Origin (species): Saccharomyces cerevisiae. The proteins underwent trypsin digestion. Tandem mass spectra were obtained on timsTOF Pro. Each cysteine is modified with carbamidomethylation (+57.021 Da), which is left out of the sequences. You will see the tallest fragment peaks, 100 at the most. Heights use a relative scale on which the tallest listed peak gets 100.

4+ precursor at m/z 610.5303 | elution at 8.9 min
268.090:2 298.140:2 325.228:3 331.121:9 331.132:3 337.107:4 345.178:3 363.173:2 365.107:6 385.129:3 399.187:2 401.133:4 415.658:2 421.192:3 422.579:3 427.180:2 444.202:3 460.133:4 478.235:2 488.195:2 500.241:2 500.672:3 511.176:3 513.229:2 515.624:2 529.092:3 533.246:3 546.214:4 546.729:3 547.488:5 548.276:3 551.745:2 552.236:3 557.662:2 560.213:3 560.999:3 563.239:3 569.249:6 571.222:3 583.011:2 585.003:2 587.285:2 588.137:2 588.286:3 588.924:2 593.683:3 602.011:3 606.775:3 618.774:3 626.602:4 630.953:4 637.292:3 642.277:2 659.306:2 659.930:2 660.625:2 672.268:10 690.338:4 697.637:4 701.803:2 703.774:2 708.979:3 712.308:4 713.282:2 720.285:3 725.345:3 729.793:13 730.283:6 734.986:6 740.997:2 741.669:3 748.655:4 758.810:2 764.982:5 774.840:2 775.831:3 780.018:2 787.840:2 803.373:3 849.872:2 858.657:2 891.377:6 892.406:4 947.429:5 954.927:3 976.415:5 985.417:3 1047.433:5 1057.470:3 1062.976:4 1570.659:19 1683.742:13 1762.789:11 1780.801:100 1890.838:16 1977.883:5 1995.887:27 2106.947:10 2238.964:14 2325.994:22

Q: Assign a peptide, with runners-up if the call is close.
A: LSNESQPLLNHDDHDHSHESK
Estimated confidence: 99%
Alternative assignments: none

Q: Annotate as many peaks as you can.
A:
298.140: b3-NH3
331.121: internal-SNE
345.178: y3-H2O
427.180: b4-NH3
444.202: b4
500.241: y4
513.229: b5-H2O
587.285: y5
642.277: b6-NH3
659.306: b6
672.268: y11++
708.979: y18+++
720.285: y12-H2O++
849.872: b15-NH3++
954.927: y16++
976.415: y8
1062.976: y18++
1570.659: y13
1683.742: y14
1762.789: y15-H2O
1780.801: y15
1890.838: y16-H2O
1977.883: y17-H2O
1995.887: y17
2106.947: y18-H2O
2238.964: y19
2325.994: y20

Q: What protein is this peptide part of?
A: Vacuolar zinc transporter ZRC1 (ZRC1, P20107), residues 203 to 223.

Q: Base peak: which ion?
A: m/z 1780.801 = y15; the last 15 residues (PLLNHDDHDHSHESK), charge 1+.

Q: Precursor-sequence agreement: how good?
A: The m/z calculates to 610.5284, so the error is +3.0 ppm.

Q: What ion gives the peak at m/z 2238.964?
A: m/z 2238.964 is labelled y19, which refers to the last 19 residues (NESQPLLNHDDHDHSHESK), charge 1+.